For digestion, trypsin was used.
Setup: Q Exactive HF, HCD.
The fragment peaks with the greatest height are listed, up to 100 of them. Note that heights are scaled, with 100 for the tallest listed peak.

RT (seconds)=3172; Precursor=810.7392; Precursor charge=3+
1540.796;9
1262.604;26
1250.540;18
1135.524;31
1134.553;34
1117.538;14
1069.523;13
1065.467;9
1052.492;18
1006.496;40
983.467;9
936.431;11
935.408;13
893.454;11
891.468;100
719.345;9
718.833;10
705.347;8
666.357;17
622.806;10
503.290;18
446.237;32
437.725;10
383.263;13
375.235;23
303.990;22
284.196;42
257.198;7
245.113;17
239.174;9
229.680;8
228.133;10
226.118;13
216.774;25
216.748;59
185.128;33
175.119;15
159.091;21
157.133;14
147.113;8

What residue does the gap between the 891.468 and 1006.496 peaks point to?
The gap equals 115.028 and corresponds to aspartate (D), which has a residue mass of 115.027.

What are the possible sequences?
ALVVNQDNSQVQQDPQYQSLR (0.99)

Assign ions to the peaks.
891.468 [y7], 284.196 [b3], 1006.496 [y8], 1134.553 [y9], 185.128 [b2], 446.237 [y7^2], 1262.604 [y10], 375.235 [y3], 503.290 [y4], 1052.492 [b10-NH3], 666.357 [y5], 175.119 [y1], 157.133 [a2], 226.118 [internal-PQ], 1069.523 [b10], 383.263 [b4], 437.725 [y7-NH3^2], 228.133 [internal-QV], 622.806 [y10-H2O^2]

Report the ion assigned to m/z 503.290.
That peak, m/z 503.290, is y4: the last 4 residues (QSLR), charge 1+.